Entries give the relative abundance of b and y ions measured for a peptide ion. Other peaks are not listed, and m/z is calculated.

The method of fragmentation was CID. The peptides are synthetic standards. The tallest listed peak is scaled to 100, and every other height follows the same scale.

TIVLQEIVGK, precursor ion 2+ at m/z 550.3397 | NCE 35
204.134  10 (y2)
215.139  25 (b2)
303.203  10 (y3)
314.207  16 (b3)
416.287  5 (y4)
427.292  7 (b4)
443.274  10 (y8++)
499.816  1 (y9++)
545.329  3 (y5)
673.388  25 (y6)
684.393  3 (b6)
786.472  34 (y7)
797.477  6 (b7)
885.540  100 (y8)
896.545  10 (b8)
953.567  2 (b9)

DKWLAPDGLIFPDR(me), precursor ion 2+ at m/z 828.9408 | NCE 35
401.214  4 (y3)
413.708  1 (b7++)
430.208  5 (b3)
473.753  1 (y8++)
498.761  1 (b9++)
522.280  1 (y9++)
543.293  9 (b4)
548.283  9 (y4)
555.303  1 (b10++)
557.798  3 (y10++)
614.330  36 (b5)
661.367  5 (y5)
677.364  2 (b12++)
707.380  8 (y12++)
711.382  2 (b6)
771.427  13 (y13++)
774.451  1 (y6)
831.472  1 (y7)
946.499  2 (y8)
996.515  2 (b9)
1043.552  100 (y9)
1109.599  8 (b10)
1114.589  36 (y10)
1227.673  16 (y11)
1256.667  7 (b11)
1413.753  7 (y12)
1468.747  4 (b13)

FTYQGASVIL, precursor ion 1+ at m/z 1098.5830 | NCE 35
540.245  6 (b4)
559.345  3 (y6)
597.267  3 (b5)
668.304  16 (b6)
687.404  5 (y7)
755.336  8 (b7)
850.467  12 (y8)
854.404  89 (b8)
951.515  3 (y9)
967.488  100 (b9)

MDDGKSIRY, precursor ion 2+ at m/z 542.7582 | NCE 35
182.081  13 (y1)
247.075  10 (b2)
269.653  1 (y4++)
333.700  5 (y5++)
338.182  18 (y2)
362.102  46 (b3)
419.725  100 (y7++)
451.266  31 (y3)
452.221  63 (b8++)
477.238  38 (y8++)
538.298  32 (y4)
547.218  2 (b5)
634.250  4 (b6)
666.393  11 (y5)
723.415  38 (y6)
747.334  4 (b7)
838.442  17 (y7)
903.435  5 (b8)
953.469  11 (y8)

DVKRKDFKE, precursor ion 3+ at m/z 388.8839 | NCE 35
148.060  9 (y1)
215.103  3 (b2)
276.155  6 (y2)
314.200  9 (b5++)
371.714  21 (b6++)
411.727  9 (y6++)
423.224  12 (y3)
445.248  3 (b7++)
475.775  100 (y7++)
509.296  39 (b8++)
525.309  9 (y8++)
538.251  6 (y4)
742.421  3 (b6)

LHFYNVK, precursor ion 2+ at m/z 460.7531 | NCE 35
147.113  3 (y1)
251.150  58 (b2)
360.224  2 (y3)
398.219  11 (b3)
404.211  88 (y6++)
523.287  13 (y4)
561.282  1 (b4)
670.356  100 (y5)
675.325  2 (b5)
774.393  7 (b6)
807.415  2 (y6)

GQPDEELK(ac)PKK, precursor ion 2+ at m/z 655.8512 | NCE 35
372.261  7 (y3)
457.271  2 (y7++)
527.210  2 (b5)
542.366  3 (y4)
563.311  100 (y9++)
769.336  1 (b7)
784.493  2 (y6)
913.535  4 (y7)
939.442  6 (b8)
1028.562  1 (y8)
1125.615  23 (y9)
1164.589  1 (b10)

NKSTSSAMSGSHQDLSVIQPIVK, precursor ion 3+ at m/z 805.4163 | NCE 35
243.145  2 (b2)
330.177  3 (b3)
338.667  1 (b7++)
431.225  2 (b4)
456.318  14 (y4)
498.826  1 (y9++)
518.257  2 (b5)
556.340  1 (y10++)
584.377  6 (y5)
588.259  4 (b12++)
605.289  6 (b6)
620.369  4 (y11++)
652.288  7 (b13++)
676.326  4 (b7)
688.898  5 (y12++)
697.461  14 (y6)
709.802  9 (b14++)
732.414  3 (y13++)
760.925  5 (y14++)
766.344  12 (b15++)
796.529  25 (y7)
859.394  11 (b17++)
869.961  9 (y16++)
883.561  17 (y8)
894.399  3 (b9)
905.480  10 (y17++)
915.936  6 (b18++)
948.996  13 (y18++)
951.420  2 (b10)
979.965  19 (b19++)
992.512  16 (y19++)
996.645  10 (y9)
1028.492  1 (b20++)
1038.452  3 (b11)
1043.036  35 (y20++)
1085.034  3 (b21++)
1086.552  100 (y21++)
1111.672  10 (y10)
1134.568  6 (b22++)
1150.599  2 (y22++)
1175.511  2 (b12)
1239.731  5 (y11)
1376.790  1 (y12)
1717.781  1 (b17)